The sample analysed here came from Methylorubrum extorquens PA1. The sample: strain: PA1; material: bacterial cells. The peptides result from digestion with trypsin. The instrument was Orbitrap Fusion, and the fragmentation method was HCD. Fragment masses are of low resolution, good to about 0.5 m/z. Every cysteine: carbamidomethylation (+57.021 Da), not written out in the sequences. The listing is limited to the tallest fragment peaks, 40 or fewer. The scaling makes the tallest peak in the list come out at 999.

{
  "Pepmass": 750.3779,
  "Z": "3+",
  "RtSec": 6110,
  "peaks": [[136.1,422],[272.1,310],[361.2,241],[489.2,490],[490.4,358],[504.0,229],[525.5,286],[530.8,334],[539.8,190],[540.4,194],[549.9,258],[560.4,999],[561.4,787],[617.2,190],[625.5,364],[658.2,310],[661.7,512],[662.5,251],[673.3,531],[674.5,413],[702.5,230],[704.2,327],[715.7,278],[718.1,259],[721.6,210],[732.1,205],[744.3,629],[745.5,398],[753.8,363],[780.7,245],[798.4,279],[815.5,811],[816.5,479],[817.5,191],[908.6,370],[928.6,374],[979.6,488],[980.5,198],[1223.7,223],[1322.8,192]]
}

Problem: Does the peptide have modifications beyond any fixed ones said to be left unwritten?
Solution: No reportable modification.

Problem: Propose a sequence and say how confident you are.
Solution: {"SDSRDLAYAVGDALAALAQEGR": 0.99}

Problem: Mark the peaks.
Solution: 361.2 = y3; 489.2 = y4; 560.4 = y5; 673.3 = y6; 744.3 = y7; 815.5 = y8; 928.6 = y9; 721.6 = y21+++; 908.6 = b8; 979.6 = b9; 539.8 = b10++; 661.7 = b13++; 718.1 = b14++; 753.8 = b15++; 715.7 = y21-H2O+++; 272.1 = b3-H2O; 617.2 = b12-H2O++ or b12-NH3++; 136.1 = immonium Y; 816.5 = y8 isotope

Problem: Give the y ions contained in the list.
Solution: y3, y4, y5, y6, y7, y8, y9 and y21.

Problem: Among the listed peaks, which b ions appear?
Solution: b8, b9, b10, b13, b14 and b15.